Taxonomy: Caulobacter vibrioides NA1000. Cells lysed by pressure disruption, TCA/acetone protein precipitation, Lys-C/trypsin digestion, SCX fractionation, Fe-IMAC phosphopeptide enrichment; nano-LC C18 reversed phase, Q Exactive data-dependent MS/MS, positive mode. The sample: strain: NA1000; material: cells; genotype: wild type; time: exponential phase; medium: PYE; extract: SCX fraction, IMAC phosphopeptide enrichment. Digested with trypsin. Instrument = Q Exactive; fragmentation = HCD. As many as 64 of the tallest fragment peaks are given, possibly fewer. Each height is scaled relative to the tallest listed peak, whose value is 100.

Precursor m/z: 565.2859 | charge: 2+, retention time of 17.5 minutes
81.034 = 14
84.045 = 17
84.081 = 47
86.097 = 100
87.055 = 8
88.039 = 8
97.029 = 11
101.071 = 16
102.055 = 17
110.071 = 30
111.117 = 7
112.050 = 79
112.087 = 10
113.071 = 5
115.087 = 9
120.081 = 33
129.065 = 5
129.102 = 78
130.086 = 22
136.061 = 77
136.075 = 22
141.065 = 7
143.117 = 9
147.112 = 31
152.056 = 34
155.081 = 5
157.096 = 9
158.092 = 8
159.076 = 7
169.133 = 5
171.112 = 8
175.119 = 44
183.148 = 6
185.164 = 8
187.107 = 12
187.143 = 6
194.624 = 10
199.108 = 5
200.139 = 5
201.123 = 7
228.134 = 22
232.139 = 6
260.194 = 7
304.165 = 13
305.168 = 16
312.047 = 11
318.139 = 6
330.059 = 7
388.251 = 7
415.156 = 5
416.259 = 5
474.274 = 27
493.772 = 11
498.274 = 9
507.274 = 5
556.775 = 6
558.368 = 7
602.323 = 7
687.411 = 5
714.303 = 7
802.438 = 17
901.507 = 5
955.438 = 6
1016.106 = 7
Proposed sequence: none found